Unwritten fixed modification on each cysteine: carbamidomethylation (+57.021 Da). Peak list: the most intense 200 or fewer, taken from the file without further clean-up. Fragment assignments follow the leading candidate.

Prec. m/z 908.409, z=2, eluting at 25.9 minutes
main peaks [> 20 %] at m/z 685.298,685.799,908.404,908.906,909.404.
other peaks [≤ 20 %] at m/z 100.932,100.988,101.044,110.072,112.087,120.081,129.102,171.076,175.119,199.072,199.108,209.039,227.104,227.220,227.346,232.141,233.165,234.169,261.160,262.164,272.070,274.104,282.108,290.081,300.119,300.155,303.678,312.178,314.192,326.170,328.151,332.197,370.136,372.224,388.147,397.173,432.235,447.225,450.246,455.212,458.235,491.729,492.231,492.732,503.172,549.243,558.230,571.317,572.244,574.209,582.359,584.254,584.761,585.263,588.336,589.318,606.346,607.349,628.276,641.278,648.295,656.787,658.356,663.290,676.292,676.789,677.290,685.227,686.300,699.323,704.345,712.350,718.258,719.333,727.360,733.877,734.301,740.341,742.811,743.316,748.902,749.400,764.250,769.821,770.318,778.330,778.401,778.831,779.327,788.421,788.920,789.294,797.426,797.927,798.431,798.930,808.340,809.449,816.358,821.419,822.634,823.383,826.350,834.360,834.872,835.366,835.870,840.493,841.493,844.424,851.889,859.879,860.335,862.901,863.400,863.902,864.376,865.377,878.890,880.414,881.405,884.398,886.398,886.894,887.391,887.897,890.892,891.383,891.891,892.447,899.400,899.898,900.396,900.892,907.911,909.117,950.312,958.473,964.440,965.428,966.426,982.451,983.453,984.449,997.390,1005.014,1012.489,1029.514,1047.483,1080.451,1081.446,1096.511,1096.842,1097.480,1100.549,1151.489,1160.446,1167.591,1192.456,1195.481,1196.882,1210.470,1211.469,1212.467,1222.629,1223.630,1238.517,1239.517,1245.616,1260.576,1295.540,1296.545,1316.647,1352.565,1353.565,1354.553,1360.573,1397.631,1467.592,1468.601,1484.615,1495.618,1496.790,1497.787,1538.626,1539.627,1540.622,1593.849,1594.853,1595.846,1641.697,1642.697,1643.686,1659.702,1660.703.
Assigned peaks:
  175.119 y1 +R
  606.346 y4 +QFR
  881.405 y6 +CD
  982.451 y7 +T
  1097.480 y8 +D
  549.243 y8(2+)
  584.761 y9(2+) +A
  628.276 y10(2+) +S
  656.787 y11(2+) +G
  685.298 y12(2+) +G
  1484.615 y13 +D
  742.811 y13(2+)
  778.330 y14(2+) +A
  834.872 y15(2+) +L
  261.160 b2 +FL
  332.197 b3 +A
  447.225 b4 +D
  648.295 b7 +GGS
  719.333 b8 +A
  834.360 b9 +D
  1210.470 b12 +TCD
  1641.697 b15 +QFR
  314.192 y2-NH3
  588.336 y4-H2O
  589.318 y4-NH3
  704.345 y5-NH3
  864.376 y6-NH3
  964.440 y7-H2O
  965.428 y7-NH3
  1080.451 y8-NH3
  1151.489 y9-NH3
  1238.517 y10-NH3
  1295.540 y11-NH3
  1352.565 y12-NH3
  676.292 y12-H2O(2+)
  676.789 y12-NH3(2+)
  734.301 y13-NH3(2+)
  1538.626 y14-NH3
  769.821 y14-NH3(2+)
  816.358 b9-H2O
  1192.456 b12-H2O
  1467.592 b14-H2O
  233.165 a2
  899.400 parent-H2O(2+)
  899.898 parent-NH3(2+)
  908.404 parent(2+)
  274.104 internal SAD
  300.155 internal LAD
  432.235 internal QFR
  112.087 Imm-R-NH3
  120.081 Imm-F
  234.169 a2 13C
  262.164 b2 13C
  607.349 y4 13C
  677.290 y12-NH3(2+) 13C
  685.799 y12(2+) 13C
  686.300 y12(2+) 13C2
  743.316 y13(2+) 13C
  770.318 y14-NH3(2+) 13C
  778.831 y14(2+) 13C
  779.327 y14(2+) 13C2
  835.366 b9 13C
  865.377 y6-NH3 13C
  900.396 parent-NH3(2+) 13C
  900.892 parent-NH3(2+) 13C2
  908.906 parent(2+) 13C
  909.404 parent(2+) 13C2
  966.426 y7-NH3 13C
  983.453 y7 13C
  984.449 y7 13C2
  1081.446 y8-NH3 13C
  1211.469 b12 13C
  1212.467 b12 13C2
  1239.517 y10-NH3 13C
  1296.545 y11-NH3 13C
  1353.565 y12-NH3 13C
  1468.601 b14-H2O 13C
  1539.627 y14-NH3 13C
  1540.622 y14-NH3 13C2
  1642.697 b15 13C
  1643.686 b15 13C2
Ranking:
* FLADGGSADTCDQFRR (confidence 99%)
Modifications: only the fixed ones
Molecular formula: C75H114N24O27S
Calculated mass: 1814.8006 Da
Intensity explained: 77%
Bond coverage: 12 of 15
Measured neutral mass: 1814.803 Da

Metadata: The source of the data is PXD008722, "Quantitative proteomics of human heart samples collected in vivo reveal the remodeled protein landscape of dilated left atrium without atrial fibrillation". In terms of species, the sample is from Homo sapiens. Recorded for this sample: material: right atrium biopsy; clinical group: mitral valve regurgitation; fraction: 7. Digestion enzyme: trypsin. The fragmentation method was HCD, and the measurements were made on Q Exactive.